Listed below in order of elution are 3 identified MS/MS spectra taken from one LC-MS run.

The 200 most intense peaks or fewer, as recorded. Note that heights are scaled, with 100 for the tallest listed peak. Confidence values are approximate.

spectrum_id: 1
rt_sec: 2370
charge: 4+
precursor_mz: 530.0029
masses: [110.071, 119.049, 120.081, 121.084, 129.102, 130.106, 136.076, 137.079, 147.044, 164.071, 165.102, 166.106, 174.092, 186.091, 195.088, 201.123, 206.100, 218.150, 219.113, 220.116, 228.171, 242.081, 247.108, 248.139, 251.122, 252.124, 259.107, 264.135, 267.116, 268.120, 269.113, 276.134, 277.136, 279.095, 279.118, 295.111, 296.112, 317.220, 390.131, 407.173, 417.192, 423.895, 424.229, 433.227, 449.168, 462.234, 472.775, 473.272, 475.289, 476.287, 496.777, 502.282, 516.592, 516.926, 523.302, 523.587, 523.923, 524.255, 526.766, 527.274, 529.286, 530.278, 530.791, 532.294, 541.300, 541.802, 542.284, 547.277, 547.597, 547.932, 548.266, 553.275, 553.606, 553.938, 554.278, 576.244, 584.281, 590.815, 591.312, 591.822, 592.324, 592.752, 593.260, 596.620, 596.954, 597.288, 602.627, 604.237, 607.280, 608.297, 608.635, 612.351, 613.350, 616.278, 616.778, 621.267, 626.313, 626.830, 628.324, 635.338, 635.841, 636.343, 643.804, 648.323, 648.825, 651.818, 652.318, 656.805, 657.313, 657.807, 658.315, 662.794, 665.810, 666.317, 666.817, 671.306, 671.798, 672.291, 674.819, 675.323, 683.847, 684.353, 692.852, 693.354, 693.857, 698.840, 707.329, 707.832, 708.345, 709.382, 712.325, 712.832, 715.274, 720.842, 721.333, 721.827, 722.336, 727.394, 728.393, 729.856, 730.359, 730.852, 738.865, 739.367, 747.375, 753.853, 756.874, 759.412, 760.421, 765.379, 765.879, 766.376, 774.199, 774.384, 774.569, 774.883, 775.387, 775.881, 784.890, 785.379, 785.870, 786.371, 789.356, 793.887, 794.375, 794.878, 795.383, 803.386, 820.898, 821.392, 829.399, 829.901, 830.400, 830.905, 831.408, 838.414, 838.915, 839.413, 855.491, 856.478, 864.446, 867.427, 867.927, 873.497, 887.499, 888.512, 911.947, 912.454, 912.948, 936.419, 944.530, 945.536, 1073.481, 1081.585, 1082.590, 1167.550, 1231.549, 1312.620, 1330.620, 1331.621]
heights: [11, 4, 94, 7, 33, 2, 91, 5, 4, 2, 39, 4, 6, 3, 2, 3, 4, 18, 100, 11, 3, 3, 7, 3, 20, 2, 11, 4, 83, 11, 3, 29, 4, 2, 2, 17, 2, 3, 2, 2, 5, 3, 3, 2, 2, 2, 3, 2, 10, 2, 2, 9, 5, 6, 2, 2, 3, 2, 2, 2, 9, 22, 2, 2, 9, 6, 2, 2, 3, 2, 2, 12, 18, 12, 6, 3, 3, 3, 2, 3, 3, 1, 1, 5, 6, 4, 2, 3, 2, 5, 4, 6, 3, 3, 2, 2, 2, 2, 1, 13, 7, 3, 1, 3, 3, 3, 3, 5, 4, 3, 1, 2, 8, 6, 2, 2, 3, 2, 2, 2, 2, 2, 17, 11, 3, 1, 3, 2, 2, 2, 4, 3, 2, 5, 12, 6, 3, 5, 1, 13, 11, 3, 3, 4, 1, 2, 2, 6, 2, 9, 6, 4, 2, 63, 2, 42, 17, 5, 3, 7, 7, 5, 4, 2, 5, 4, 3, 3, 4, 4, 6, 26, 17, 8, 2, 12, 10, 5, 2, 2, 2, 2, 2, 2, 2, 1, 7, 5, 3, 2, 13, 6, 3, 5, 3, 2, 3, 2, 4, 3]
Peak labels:
- 218.150: y2 +KA
- 317.220: y3 +V
- 475.289: y5 +GT
- 612.351: y6 +H
- 759.412: y7 +F
- 944.530: y9 +GK
- 472.775: y9²⁺
- 1081.585: y10 +H
- 541.300: y10²⁺
- 635.338: y12²⁺ +ST
- 423.895: y12³⁺
- 692.852: y13²⁺ +D
- 462.234: y13³⁺
- 774.384: y14²⁺ +Y
- 516.592: y14³⁺
- 838.414: y15²⁺ +Q
- 911.947: y16²⁺ +F
- 608.297: y16³⁺
- 295.111: b2 +YM
- 201.123: y2-NH3
- 532.294: y10-H2O²⁺
- 626.830: y12-NH3²⁺
- 683.847: y13-H2O²⁺
- 765.379: y14-H2O²⁺
- 829.901: y15-NH3²⁺
- 267.116: a2
- 195.088: internal HG
- 228.171: internal VK
- 248.139: internal FQ-CO
- 251.122: internal MF-CO
- 276.134: internal FQ
- 279.118: internal MF
- 407.173: internal MFQ
- 424.229: internal THGK
- 110.071: imm H
- 120.081: imm F
- 136.076: imm Y
- 121.084: imm F 13C
- 137.079: imm Y 13C
- 252.124: internal MF-CO 13C
- 268.120: a2 13C
- 277.136: internal FQ 13C
- 296.112: b2 13C
- 473.272: y9²⁺ 13C
- 516.926: y14³⁺ 13C
- 541.802: y10²⁺ 13C
- 608.635: y16³⁺ 13C
- 613.350: y6 13C
- 635.841: y12²⁺ 13C
- 636.343: y12²⁺ 13C2
- 684.353: y13-H2O²⁺ 13C
- 693.354: y13²⁺ 13C
- 693.857: y13²⁺ 13C2
- 760.421: y7 13C
- 765.879: y14-H2O²⁺ 13C
- 766.376: y14-H2O²⁺ 13C2
- 774.883: y14²⁺ 13C
- 775.387: y14²⁺ 13C2
- 830.400: y15-NH3²⁺ 13C
- 830.905: y15-NH3²⁺ 13C2
- 831.408: y15-NH3²⁺ 13C3
- 838.915: y15²⁺ 13C
- 839.413: y15²⁺ 13C2
- 912.454: y16²⁺ 13C
- 912.948: y16²⁺ 13C2
- 945.536: y9 13C
- 1082.590: y10 13C
ID: YMFQYDSTHGKFHGTVKA
P(correct): 0.99
Competing matches: none in contention
Chemical formula: C97H137N25O27S
Precursor error: -0.5 ppm
Explained intensity: 55%
Bonds covered: 12 of 17
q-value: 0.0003
From protein: Glyceraldehyde-3-phosphate dehydrogenase (GAPDH, P04406)
Stretches of unproven order: Y1-M2, S7-T8, G10-K11, G14-T15, K17-A18

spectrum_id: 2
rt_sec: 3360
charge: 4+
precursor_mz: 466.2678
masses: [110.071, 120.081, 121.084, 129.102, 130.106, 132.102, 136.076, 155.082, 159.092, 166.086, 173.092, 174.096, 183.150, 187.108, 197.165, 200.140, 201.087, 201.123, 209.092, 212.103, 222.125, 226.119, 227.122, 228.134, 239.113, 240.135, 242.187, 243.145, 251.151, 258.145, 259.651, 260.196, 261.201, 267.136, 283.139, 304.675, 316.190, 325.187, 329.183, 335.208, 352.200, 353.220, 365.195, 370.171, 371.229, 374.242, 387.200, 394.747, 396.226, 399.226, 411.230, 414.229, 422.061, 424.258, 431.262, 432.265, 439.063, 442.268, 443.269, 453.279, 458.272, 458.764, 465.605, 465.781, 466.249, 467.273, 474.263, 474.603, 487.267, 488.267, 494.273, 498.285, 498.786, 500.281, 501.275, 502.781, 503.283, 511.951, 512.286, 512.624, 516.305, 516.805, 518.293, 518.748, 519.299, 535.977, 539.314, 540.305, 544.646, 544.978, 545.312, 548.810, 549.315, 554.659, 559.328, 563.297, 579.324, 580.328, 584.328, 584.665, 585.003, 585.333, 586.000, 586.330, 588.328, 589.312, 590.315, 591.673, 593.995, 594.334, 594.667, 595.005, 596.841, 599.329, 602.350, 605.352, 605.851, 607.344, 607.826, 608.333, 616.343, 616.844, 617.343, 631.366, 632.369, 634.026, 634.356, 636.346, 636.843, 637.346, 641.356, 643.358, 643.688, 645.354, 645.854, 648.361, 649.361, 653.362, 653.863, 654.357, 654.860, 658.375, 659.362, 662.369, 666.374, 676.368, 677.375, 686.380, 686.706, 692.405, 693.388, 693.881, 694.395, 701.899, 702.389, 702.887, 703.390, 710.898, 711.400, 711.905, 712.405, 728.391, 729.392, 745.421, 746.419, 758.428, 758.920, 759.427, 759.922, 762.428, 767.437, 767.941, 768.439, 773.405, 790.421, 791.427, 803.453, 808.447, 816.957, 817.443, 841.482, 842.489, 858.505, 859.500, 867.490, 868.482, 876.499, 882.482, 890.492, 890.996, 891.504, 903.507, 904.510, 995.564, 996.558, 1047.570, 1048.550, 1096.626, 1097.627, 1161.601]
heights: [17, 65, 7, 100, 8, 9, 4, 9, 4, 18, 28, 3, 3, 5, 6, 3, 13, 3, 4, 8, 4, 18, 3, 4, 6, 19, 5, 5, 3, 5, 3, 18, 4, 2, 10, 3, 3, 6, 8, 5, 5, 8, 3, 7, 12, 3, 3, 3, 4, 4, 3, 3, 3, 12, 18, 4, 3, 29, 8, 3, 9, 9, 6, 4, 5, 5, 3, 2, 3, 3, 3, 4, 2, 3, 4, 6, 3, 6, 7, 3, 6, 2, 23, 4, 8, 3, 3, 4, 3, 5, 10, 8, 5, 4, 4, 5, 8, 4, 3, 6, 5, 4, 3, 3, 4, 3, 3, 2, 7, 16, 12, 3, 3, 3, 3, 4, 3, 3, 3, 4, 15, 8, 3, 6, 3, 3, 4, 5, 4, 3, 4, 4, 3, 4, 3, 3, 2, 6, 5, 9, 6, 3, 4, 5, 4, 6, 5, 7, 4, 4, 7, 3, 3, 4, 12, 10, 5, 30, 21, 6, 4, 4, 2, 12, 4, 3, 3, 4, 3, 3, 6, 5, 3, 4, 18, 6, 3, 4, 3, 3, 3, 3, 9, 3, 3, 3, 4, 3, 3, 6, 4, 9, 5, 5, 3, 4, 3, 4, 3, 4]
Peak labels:
- 132.102: y1 +L
- 260.196: y2 +K
- 374.242: y3 +N
- 431.262: y4 +G
- 518.293: y5 +S
- 259.651: y5²⁺
- 316.190: y6²⁺ +L
- 745.421: y7 +N
- 858.505: y8 +L
- 995.564: y9 +H
- 498.285: y9²⁺
- 548.810: y10²⁺ +T
- 605.352: y11²⁺ +L
- 662.369: y12²⁺ +N
- 710.898: y13²⁺ +P
- 474.263: y13³⁺
- 767.437: y14²⁺ +L
- 554.659: y15³⁺ +K
- 201.087: b2 +AE
- 329.183: b3 +K
- 442.268: b4 +L
- 539.314: b5 +P
- 653.362: b6 +N
- 867.490: b8 +LT
- 502.781: b9²⁺ +H
- 559.328: b10²⁺ +L
- 616.343: b11²⁺ +N
- 411.230: b11³⁺
- 242.187: y2-H2O
- 500.281: y5-H2O
- 728.391: y7-NH3
- 841.482: y8-NH3
- 596.841: y11-NH3²⁺
- 701.899: y13-H2O²⁺
- 702.389: y13-NH3²⁺
- 758.428: y14-H2O²⁺
- 758.920: y14-NH3²⁺
- 424.258: b4-H2O
- 607.344: b11-H2O²⁺
- 607.826: b11-NH3²⁺
- 173.092: a2
- 240.135: internal LSG-H2O
- 258.145: internal LSG
- 325.187: internal LPN
- 352.200: internal LTH
- 353.220: internal EKL-H2O
- 365.195: internal HLN
- 371.229: internal EKL
- 387.200: internal SGNK
- 453.279: internal KLPN
- 563.297: internal PNLTH
- 110.071: imm H
- 174.096: a2 13C
- 261.201: y2 13C
- 432.265: y4 13C
- 443.269: b4 13C
- 498.786: y9²⁺ 13C
- 503.283: b9²⁺ 13C
- 519.299: y5 13C
- 549.315: y10²⁺ 13C
- 605.851: y11²⁺ 13C
- 608.333: b11-NH3²⁺ 13C
- 616.844: b11²⁺ 13C
- 617.343: b11²⁺ 13C2
- 702.887: y13-NH3²⁺ 13C
- 703.390: y13-NH3²⁺ 13C2
- 711.400: y13²⁺ 13C
- 711.905: y13²⁺ 13C2
- 712.405: y13²⁺ 13C3
- 729.392: y7-NH3 13C
- 746.419: y7 13C
- 759.427: y14-NH3²⁺ 13C
- 759.922: y14-NH3²⁺ 13C2
- 767.941: y14²⁺ 13C
- 768.439: y14²⁺ 13C2
- 842.489: y8-NH3 13C
ID: AEKLPNLTHLNLSGNKL
P(correct): 0.99
Competing matches: none in contention
Chemical formula: C82H140N24O25
Precursor error: -0.0 ppm
Explained intensity: 42%
Bonds covered: 15 of 16
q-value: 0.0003
From protein: Acidic leucine-rich nuclear phosphoprotein 32 family member B (ANP32B, Q92688)
Stretches of unproven order: A1-E2

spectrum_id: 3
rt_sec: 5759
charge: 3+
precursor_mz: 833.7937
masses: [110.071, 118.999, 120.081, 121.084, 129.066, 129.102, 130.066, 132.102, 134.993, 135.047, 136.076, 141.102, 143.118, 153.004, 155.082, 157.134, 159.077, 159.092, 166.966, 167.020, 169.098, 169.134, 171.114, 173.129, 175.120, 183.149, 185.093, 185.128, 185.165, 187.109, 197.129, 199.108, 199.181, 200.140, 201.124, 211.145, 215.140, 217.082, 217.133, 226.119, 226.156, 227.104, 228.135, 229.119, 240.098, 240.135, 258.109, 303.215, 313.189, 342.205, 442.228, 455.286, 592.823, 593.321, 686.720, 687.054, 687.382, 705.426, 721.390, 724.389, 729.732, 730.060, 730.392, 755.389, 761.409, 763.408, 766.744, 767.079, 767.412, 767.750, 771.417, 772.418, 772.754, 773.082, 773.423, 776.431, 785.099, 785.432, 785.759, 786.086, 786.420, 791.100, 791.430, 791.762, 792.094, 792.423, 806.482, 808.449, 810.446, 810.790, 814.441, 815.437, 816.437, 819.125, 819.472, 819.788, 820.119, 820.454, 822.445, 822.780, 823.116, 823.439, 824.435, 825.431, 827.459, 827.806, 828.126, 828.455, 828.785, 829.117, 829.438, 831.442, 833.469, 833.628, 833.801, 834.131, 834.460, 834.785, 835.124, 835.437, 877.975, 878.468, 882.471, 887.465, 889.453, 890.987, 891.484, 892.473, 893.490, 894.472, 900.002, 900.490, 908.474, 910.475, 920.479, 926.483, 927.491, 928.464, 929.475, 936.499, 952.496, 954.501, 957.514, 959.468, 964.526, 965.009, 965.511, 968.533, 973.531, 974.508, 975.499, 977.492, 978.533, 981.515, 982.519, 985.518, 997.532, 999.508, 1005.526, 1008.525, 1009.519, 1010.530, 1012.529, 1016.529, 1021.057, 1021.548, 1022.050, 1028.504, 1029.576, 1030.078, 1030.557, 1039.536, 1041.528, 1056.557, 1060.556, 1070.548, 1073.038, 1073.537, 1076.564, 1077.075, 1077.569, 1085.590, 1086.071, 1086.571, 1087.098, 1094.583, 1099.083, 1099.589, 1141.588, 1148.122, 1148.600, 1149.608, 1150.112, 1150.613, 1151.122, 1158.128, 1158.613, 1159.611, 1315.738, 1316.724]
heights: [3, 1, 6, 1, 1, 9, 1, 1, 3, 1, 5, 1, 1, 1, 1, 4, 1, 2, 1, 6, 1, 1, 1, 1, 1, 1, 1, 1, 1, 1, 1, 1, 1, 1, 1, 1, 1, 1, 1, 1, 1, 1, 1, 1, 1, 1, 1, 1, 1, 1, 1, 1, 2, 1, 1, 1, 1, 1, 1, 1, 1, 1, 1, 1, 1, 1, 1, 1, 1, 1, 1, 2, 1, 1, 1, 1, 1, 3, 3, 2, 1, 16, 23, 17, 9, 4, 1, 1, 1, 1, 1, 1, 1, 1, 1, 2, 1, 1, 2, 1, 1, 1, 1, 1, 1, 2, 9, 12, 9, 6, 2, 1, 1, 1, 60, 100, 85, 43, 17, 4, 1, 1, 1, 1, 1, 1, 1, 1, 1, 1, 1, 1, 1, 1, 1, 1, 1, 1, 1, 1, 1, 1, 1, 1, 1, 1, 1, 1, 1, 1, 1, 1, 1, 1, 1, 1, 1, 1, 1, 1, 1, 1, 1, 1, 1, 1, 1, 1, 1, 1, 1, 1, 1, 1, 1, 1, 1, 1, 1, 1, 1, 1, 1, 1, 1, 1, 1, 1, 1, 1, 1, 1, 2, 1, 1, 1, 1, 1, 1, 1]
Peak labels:
- 303.215: y2 +RK
- 808.449: y6
- 1056.557: y8 +FT
- 592.823: y9²⁺ +Q
- 835.437: y13²⁺
- 1029.576: y16²⁺ +LFK
- 729.732: y17³⁺ +E
- 1158.128: y18²⁺ +Q
- 772.418: y18³⁺
- 185.128: b2 +AI
- 313.189: b3 +Q
- 442.228: b4 +E
- 1315.738: b11
- 1099.083: b18²⁺
- 129.102: y1-H2O
- 892.473: y7-NH3
- 1039.536: y8-NH3
- 890.987: y14-NH3²⁺
- 964.526: y15-NH3²⁺
- 1021.057: y16-NH3²⁺
- 1085.590: y17-NH3²⁺
- 1149.608: y18-NH3²⁺
- 1012.529: b17-NH3²⁺
- 157.134: a2
- 827.806: p-H2O³⁺
- 828.126: p-NH3³⁺
- 120.081: imm F
- 121.084: imm F 13C
- 593.321: y9²⁺ 13C
- 730.060: y17³⁺ 13C
- 730.392: y17³⁺ 13C2
- 772.754: y18³⁺ 13C
- 773.082: y18³⁺ 13C2
- 828.455: p-NH3³⁺ 13C
- 828.785: p-NH3³⁺ 13C2
- 829.117: p-NH3³⁺ 13C3
- 891.484: y14-NH3²⁺ 13C
- 1030.078: y16²⁺ 13C
- 1099.589: b18²⁺ 13C
- 1150.112: y18-NH3²⁺ 13C
- 1150.613: y18-NH3²⁺ 13C2
- 1151.122: y18-NH3²⁺ 13C3
ID: AIQELFKRISEQFTAMFRRK
P(correct): 0.90
Competing matches: none in contention
Chemical formula: C113H183N33O29S
Precursor error: +0.5 ppm
Explained intensity: 15%
Bonds covered: 8 of 19
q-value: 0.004
Stretches of unproven order: A1-I2, L5-K7, R8-E11, F13-T14, A15-R18, R19-K20

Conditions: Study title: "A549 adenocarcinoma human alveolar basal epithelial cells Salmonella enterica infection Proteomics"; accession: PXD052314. Organisms in this study: Escherichia coli and Homo sapiens. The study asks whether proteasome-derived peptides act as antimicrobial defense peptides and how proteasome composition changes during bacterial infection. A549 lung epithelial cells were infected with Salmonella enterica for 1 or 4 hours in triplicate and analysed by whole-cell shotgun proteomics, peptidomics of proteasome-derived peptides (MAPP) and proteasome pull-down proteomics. A549 cells infected with Salmonella enterica; MAPP proteasome-peptide isolation, proteasome pull-down and whole-cell extract; trypsin digestion for shotgun; label-free LC-MS/MS on Orbitrap Exploris 480. Recorded for this sample: strain: A549; material: cells. No protease was used to prepare these peptides. Fragmentation: HCD; instrument: Orbitrap Exploris 480.